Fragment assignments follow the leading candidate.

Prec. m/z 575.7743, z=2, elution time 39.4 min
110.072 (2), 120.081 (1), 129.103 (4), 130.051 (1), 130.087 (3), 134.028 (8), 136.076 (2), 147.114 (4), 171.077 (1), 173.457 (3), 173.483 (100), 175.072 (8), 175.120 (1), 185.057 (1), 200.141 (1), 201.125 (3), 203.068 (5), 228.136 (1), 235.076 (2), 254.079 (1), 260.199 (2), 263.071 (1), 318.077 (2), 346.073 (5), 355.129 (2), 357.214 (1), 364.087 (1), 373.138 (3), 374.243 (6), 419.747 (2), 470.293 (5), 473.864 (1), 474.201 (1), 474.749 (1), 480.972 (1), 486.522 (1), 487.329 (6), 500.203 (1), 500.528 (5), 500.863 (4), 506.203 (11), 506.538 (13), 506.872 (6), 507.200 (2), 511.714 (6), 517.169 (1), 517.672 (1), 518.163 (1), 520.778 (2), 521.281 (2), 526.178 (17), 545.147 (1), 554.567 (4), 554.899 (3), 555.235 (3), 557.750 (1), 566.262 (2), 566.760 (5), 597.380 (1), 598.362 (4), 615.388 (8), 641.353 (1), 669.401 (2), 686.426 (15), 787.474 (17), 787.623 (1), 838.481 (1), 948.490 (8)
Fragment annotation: 147.11 [y1+]; 260.20 [y2+]; 374.24 [y3+]; 487.33 [y4+]; 615.39 [y5+]; 686.43 [y6+]; 787.47 [y7+]; 948.49 [y8+]; 474.75 [y8++]; 203.07 [b2+]; 364.09 [b3+]; 129.10 [y1-H2O+]; 130.09 [y1-NH3+]; 357.21 [y3-NH3+]; 598.36 [y5-NH3+]; 669.40 [y6-NH3+]; 185.06 [b2-H2O+]; 346.07 [b3-H2O+]; 518.16 [b5-H2O+]; 175.07 [a2+]
Putative peptide: DSC(cm)TAQLNIK
Probability: 0.99
Mods: carboxymethylation on C3; Calculated mass: 1149.5336 Da; Precursor error: +0.4 ppm; Intensity explained: 30%; Backbone bonds with an ion: 8 of 9; Residues the ladder does not order: D1-S2

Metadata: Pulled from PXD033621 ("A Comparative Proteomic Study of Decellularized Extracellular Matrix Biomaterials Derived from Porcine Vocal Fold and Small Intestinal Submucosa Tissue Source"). The sample is from Sus scrofa. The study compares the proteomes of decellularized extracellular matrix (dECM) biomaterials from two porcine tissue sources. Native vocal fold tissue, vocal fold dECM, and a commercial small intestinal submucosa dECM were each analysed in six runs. Vocal fold dECM made by NaCl lysis, nuclease and isopropanol washes, then cryomilling. Lysates run as a single stacking gel band, reduced with DTT, alkylated with iodoacetic acid, trypsin digested. Nano-LC C18 3 h gradient, Orbitrap Fusion, HCD top speed. Sample conditions: material: vocal fold; treatment: decellularized. Cleaved with trypsin. Data were collected on Orbitrap Fusion.